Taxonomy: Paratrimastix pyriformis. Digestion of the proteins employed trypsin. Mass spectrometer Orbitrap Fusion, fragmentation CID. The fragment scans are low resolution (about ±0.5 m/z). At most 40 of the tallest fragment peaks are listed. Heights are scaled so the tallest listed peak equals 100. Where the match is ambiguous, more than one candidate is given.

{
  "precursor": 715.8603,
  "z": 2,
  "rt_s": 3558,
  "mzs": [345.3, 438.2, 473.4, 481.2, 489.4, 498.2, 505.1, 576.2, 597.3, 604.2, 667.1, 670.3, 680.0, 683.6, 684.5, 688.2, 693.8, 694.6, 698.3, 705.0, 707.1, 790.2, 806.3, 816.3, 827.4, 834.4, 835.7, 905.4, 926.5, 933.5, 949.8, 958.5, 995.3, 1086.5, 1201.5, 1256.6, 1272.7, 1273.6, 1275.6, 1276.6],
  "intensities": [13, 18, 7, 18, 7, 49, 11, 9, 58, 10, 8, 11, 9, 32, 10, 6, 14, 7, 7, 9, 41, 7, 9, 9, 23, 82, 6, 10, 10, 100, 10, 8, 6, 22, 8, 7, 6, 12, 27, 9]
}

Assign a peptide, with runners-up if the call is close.
  (tmt)-DC(cam)VTEVPPER: 0.99

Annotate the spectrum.
933.5: b6 | 834.4: b5 | 597.3: y5 | 498.2: y4 | 707.1: p-H2O 2+ | 827.4: y7 | 1086.5: y9 | 481.2: y4-NH3 | 345.3: b1 | 505.1: b2 | 604.2: b3 | 926.5: y8 | 905.4: a6 | 806.3: a5 | 576.2: a3 | 816.3: b5-H2O | 1256.6: b9 | 688.2: b4-NH3

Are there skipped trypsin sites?
None present.

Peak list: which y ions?
y4, y5, y7, y8 and y9.